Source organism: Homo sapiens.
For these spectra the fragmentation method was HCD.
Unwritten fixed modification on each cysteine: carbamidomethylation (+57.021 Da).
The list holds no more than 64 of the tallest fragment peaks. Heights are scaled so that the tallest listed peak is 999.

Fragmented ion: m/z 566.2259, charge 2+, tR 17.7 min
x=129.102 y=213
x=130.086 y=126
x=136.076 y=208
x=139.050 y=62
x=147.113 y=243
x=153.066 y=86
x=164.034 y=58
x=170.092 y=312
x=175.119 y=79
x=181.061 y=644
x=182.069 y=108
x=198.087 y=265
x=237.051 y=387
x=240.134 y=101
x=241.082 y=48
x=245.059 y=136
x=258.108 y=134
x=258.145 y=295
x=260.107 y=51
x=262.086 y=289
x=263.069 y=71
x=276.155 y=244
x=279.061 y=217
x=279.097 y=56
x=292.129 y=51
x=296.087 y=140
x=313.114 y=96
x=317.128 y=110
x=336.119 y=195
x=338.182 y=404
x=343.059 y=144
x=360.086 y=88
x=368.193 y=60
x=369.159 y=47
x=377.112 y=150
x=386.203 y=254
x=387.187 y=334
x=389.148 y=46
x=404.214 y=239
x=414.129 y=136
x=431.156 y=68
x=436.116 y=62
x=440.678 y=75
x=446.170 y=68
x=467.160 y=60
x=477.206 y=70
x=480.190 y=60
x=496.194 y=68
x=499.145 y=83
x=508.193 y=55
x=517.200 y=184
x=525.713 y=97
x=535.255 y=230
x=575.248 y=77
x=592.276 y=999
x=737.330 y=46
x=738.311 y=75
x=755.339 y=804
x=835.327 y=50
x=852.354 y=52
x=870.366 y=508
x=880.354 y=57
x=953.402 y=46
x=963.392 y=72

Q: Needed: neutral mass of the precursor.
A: 1130.437 Da, i.e. (m/z − 1.00728) × 2.

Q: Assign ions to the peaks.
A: y5 at 592.276; y6 at 755.339; y7 at 870.366; y3-NH3 at 387.187; y2-H2O at 258.145; b2 at 262.086; b2-CH4SO at 198.087; y3-H2O at 386.203; y2 at 276.155; y1 at 147.113; y3 at 404.214; y4 at 535.255; y1-H2O at 129.102; Imm-Y at 136.076; internal DYG at 336.119; b3 at 377.112; b2-NH3 at 245.059; internal QE at 258.108; y1-NH3 at 130.086; internal GMQ at 317.128; b3-CH4SO at 313.114; b3-NH3 at 360.086; y5-NH3 at 575.248; y6-NH3 at 738.311; internal M(ox)D at 263.069; internal GMQE at 446.170; internal DYGM at 467.160; internal YGMQ at 480.190; internal DY at 279.097; y7-H2O at 852.354; internal MQ at 260.107; y6-H2O at 737.330; y8-CH4SO at 953.402; internal MQE at 389.148

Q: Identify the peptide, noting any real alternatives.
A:
  NM(ox)DYGMQEK 99%

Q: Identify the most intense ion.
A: Assignment for m/z 592.276: y5, i.e. the last 5 residues (GMQEK), charge 1+.

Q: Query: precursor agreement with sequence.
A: Against the calculated m/z of 566.2259, the error is 0.0 ppm.

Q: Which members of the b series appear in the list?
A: b2 and b3.

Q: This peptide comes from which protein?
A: Deoxynucleoside triphosphate triphosphohydrolase SAMHD1 (SAMHD1, Q9Y3Z3), residues 504 to 512.